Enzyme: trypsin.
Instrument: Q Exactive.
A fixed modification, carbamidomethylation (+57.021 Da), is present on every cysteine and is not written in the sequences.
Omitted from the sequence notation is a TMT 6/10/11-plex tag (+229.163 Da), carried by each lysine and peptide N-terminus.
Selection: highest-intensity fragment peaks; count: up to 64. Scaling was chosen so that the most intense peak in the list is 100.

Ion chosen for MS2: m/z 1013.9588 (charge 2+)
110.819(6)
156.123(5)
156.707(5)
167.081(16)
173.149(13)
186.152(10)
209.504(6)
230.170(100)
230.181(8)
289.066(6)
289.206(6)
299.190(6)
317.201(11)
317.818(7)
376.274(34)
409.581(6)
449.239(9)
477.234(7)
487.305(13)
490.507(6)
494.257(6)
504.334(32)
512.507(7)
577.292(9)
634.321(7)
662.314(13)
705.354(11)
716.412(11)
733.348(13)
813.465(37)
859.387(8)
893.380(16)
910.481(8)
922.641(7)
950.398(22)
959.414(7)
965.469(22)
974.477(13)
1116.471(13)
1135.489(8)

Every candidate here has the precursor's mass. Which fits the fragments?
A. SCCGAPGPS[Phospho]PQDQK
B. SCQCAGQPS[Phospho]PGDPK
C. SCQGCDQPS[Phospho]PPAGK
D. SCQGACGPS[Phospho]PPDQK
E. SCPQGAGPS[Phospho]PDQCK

Result: D, SCQGACGPS[Phospho]PPDQK.

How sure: 0.99
Fragment matches: 230.17 = intact tag; 289.21 = a1; 317.20 = b1; 376.27 = y1; 449.24 = a2; 477.23 = b2; 487.31 = y2-17; 504.33 = y2; 577.29 = a3; 634.32 = y10-98^2; 662.31 = b4; 705.35 = a5; 716.41 = y4; 733.35 = b5; 813.47 = y5; 893.38 = b6; 950.40 = b7; 1116.47 = b9-98